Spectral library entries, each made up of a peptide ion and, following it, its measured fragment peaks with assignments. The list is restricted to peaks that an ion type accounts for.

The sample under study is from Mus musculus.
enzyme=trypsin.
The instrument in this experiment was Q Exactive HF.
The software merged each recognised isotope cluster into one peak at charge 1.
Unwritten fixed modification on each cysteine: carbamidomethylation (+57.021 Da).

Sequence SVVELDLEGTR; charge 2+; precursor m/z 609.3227
102.055 6 immonium E
159.076 3 internal GT
159.113 100 a2
175.119 13 y1
187.071 2 internal EG
187.108 71 b2
201.123 21 internal VE-CO
229.118 31 internal VE
276.166 2 y2
286.176 12 b3
333.188 18 y3
342.203 2 internal VEL
415.218 7 b4
462.230 8 y4
575.315 15 y5
690.340 21 y6
803.425 33 y7
932.467 28 y8
1031.536 22 y9
Probability correct: 0.99

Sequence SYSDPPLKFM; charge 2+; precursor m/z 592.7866
104.053 4 immonium M
120.081 20 immonium F
136.076 16 immonium Y
150.059 6 y1
183.150 1 internal PL-CO
203.066 3 internal SD
211.144 3 internal PL
223.108 100 a2
242.187 1 internal LK
251.103 24 b2
297.128 5 y2
308.197 3 internal PPL
310.140 2 a3
338.135 1 b3
339.240 6 internal PLK
366.710 2 y6^2+
425.222 3 y3
435.152 2 b4-H2O
436.293 16 internal PPLK
583.361 2 internal PPLKF
635.360 5 y5
732.412 40 y6
760.352 1 b7
Probability correct: 0.99

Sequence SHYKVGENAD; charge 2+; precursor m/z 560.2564
102.056 7 immonium E
110.072 12 immonium H
129.103 34 internal VG-CO
134.045 8 y1
136.076 2 immonium Y
157.098 2 internal VG
158.093 6 internal NA-CO
186.088 9 internal NA
187.072 10 y2-H2O
197.104 21 a2
205.082 13 y2
207.088 6 b2-H2O
225.099 100 b2
244.093 1 internal EN
292.166 4 internal YK
301.115 2 y3-H2O
302.099 1 y3-NH3
372.152 6 internal GENA
388.163 15 b3
391.235 3 internal YKV
414.236 2 internal KVGE
597.315 2 b5-H2O
604.258 2 y6
615.327 1 b5
732.353 6 y7
801.390 5 b7
878.391 1 y8-NH3
895.418 18 y8
915.435 1 b8
Probability correct: 0.99